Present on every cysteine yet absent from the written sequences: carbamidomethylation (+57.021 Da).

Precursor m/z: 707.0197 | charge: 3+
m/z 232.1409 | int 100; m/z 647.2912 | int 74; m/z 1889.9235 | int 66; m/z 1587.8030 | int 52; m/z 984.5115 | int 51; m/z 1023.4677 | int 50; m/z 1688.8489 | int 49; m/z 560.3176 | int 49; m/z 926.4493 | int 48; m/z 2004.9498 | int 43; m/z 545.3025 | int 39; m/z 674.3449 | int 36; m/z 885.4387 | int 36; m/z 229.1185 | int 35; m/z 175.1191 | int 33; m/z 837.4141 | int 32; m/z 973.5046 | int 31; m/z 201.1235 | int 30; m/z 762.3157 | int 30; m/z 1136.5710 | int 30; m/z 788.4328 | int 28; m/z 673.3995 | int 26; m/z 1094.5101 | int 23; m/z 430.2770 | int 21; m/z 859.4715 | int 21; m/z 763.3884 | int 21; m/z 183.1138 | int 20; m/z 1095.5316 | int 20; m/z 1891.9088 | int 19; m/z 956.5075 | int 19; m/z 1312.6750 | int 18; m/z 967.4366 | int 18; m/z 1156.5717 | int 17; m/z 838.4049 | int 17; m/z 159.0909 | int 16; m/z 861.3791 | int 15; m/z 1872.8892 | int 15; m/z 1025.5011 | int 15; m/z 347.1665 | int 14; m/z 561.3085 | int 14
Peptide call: YPGVPHGFAVAGEYEDAAIR (90%)
Mods: none
Precursor error: +9.5 ppm
Explained intensity: 22%
Bond coverage: 8 of 19
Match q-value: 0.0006
Protein: Dienelactone hydrolase domain-containing protein (BJF96_g9279, A0A2J8DQ52)
Protein positions: 288-307
Specificity: one end was not made by the enzyme
Ion assignments: 175.1191 = y(1), 430.2770 = y(4), 545.3025 = y(5), 674.3449 = y(6), 837.4141 = y(7), 1023.4677 = y(9), 1094.5101 = y(10), 926.4493 = b(9)

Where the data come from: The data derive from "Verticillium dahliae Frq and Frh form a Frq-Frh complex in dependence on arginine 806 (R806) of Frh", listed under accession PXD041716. Species of origin: Verticillium dahliae JR2. Conditions of this sample: strain: JR2; material: mycelium; medium: simulated xylem medium; time: 2 days; extract: GFP pull-down eluate. Proteolysis was carried out with trypsin. Source instrument: Q Exactive HF. Fragments with a clear isotope pattern were recalculated as singly charged ions.